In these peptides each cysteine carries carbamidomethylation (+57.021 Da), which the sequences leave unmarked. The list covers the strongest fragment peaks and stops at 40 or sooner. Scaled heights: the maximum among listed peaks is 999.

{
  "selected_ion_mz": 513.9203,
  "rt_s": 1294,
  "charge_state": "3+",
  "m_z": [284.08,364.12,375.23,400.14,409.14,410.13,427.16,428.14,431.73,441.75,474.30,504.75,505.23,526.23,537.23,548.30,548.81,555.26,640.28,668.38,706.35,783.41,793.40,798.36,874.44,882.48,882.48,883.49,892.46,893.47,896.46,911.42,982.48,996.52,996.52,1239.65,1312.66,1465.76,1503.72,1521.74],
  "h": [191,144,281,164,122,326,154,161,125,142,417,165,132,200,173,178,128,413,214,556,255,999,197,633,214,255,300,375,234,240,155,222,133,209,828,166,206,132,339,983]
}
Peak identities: [(284.08, "b3-NH3"), (375.23, "y3"), (427.16, "b5-H2O"), (428.14, "b5-NH3"), (441.75, "y8^2"), (474.30, "y4"), (526.23, "b6-H2O"), (548.30, "y10^2"), (640.28, "b7-H2O"), (668.38, "y6"), (706.35, "y14^2"), (783.41, "y7"), (882.48, "y8"), (996.52, "y9"), (1239.65, "y12")]
ID: QGDGSVNVDGHVTVR
Match probability: 99%
Next best: none close
Modified residues: none | Formula: C62H102N22O24 | Calculated mass: 1538.7437 Da | Mass error: -3.0 ppm | Explained intensity: 44% | Backbone bonds with an ion: 9 of 14 | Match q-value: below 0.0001 | From protein: Magnesium and cobalt efflux protein corB (CCNA_03112, A0A0H3CDZ1) | Location: 346-360 | Species: Caulobacter vibrioides | Precursor neutral mass: 1538.739 Da

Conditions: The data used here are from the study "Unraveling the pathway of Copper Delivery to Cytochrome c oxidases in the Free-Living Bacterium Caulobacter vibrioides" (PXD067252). The analysed material came from Caulobacter vibrioides NA1000. The sample: strain: NA1000; material: whole cells. Digested with trypsin. Instrument = timsTOF Pro.